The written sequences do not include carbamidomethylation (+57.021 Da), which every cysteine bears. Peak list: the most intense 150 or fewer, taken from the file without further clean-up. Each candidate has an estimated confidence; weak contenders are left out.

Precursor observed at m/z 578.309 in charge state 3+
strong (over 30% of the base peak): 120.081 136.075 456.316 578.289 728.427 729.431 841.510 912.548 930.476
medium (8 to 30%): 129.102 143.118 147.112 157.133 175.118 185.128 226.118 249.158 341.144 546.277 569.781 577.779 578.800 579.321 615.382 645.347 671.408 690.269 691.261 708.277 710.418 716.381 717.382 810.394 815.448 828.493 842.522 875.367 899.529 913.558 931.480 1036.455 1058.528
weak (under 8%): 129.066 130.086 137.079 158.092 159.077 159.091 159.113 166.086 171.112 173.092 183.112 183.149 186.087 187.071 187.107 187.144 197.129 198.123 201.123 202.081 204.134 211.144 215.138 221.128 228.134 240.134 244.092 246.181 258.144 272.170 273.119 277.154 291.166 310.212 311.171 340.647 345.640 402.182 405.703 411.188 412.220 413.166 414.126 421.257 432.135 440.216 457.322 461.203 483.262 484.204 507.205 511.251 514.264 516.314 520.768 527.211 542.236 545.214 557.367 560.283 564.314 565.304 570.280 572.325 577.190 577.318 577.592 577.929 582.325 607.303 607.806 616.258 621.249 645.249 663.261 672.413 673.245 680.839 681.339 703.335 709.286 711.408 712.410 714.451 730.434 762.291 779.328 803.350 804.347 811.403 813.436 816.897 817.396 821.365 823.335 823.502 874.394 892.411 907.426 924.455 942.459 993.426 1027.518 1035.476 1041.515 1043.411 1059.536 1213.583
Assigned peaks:
147.112,y(1)
246.181,y(2)
456.316,y(4)
557.367,y(5)
671.408,y(6)
728.427,y(7)
841.510,y(8)
421.257,y(8)(2+)
912.548,y(9)
277.154,b(2)
507.205,b(4)
621.249,b(5)
708.277,b(6)
821.365,b(7)
129.102,y(1)-18
130.086,y(1)-17
710.418,y(7)-18
711.408,y(7)-17
823.502,y(8)-18
690.269,b(6)-18
691.261,b(6)-17
803.350,b(7)-18
874.394,b(8)-18
875.367,b(8)-17
249.158,a(2)
143.118,int. IG-28
157.133,int. LA-28
171.112,int. IG
183.112,int. SL-18
183.149,int. PL-28
185.128,int. LA
201.123,int. SL
202.081,int. NS
211.144,int. PL
273.119,int. GNT
310.212,int. PLV
432.135,int. DDNS
136.075,Y immonium
137.079,Y immonium M+1
457.322,y(4) M+1
672.413,y(6) M+1
709.286,b(6) M+1
712.410,y(7)-17 M+1
729.431,y(7) M+1
730.434,y(7) M+2
913.558,y(9) M+1
Sequence: IYDDNSLAIGNTPLVK
Posterior probability: 99%
Alternative assignments: nothing close
Modifications: none

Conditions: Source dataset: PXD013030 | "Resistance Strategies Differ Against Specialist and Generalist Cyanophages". Recorded for this sample: organism: Synechococcus; treatment: cyanophage infection. The digestion used trypsin. Precursors were fragmented using HCD; instrument: Q Exactive.